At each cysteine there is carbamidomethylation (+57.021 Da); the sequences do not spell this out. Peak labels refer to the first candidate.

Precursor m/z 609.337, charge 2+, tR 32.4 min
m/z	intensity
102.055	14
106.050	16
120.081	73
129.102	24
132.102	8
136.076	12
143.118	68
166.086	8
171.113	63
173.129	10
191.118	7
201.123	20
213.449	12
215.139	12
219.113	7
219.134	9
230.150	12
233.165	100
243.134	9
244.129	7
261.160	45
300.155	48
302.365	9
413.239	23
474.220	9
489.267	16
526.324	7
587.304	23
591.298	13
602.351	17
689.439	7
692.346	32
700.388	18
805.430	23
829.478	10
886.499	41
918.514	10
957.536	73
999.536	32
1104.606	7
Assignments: E immonium (102.055); y1 (106.050); a2 (143.118); b2 (171.113); y2-H2O (201.123); y2 (219.134); b3 (300.155); b4 (413.239); int. TKDE (474.220); b5 (526.324); y5 (591.298); y6 (692.346); y7 (805.430); y8 (918.514); b9 (999.536)
Suggested sequence: GLELITKDELS
Assignment confidence: 99%
Next best: nothing close
Mods: none
Elemental formula: C53H92N12O20
Matched intensity: 40%
Observed mass: 1216.659 Da
Order not fixed by the main ion series: G1-L2, K7-E9
Looks chimeric with: LFAGGGIINEVK, 2+, precursor 609.35. Ions: b2 (261.160); y4 (489.267); y5 (602.351); y8 (829.478); y9 (886.499); y10 (957.536); y11 (1104.606)

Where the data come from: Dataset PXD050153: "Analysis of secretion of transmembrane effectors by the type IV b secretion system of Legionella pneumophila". The sample comes from Legionella pneumophila. Cleavage enzyme: trypsin. Instrument: Q Exactive, HCD.